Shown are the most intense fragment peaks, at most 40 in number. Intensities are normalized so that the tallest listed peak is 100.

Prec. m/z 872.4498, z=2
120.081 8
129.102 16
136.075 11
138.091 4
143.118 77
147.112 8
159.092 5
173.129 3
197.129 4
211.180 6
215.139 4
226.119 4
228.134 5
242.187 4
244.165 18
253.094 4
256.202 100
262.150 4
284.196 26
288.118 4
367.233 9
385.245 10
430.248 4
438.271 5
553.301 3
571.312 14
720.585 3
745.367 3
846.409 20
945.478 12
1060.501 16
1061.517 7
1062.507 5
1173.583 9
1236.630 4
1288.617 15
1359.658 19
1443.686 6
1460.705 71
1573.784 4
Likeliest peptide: [Carbamidomethyl]-LLTADIDVTNNSWPK, 75%
Assigned peaks: 129.10 = y1-H2O | 143.12 = a1 | 147.11 = y1 | 159.09 = imm W | 197.13 = internal-LT-H2O | 215.14 = internal-LT | 244.17 = y2 | 256.20 = a2 | 284.20 = b2 | 288.12 = internal-TAD | 367.23 = b3-H2O | 385.25 = b3 | 430.25 = y3 | 438.27 = b4-H2O | 553.30 = b5-H2O | 571.31 = b5 | 745.37 = y6 | 846.41 = y7 | 945.48 = y8 | 1060.50 = y9 | 1173.58 = y10 | 1288.62 = y11 | 1359.66 = y12 | 1443.69 = y13-NH3 | 1460.71 = y13 | 1573.78 = y14

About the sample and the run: The specimen is from Flavobacterium johnsoniae. Recorded for this sample: strain: CJ1827 (streptomycin-resistant derivative of ATCC 17061); material: cell lysate; medium: Casitone Yeast Extract (CYE); extract: anti-GFP co-immunoprecipitation after DSSO cross-linking. The protease used was trypsin. These spectra were measured on Q Exactive Plus. Fragment m/z values are singly charged equivalents where a charge could be assigned, and as recorded otherwise.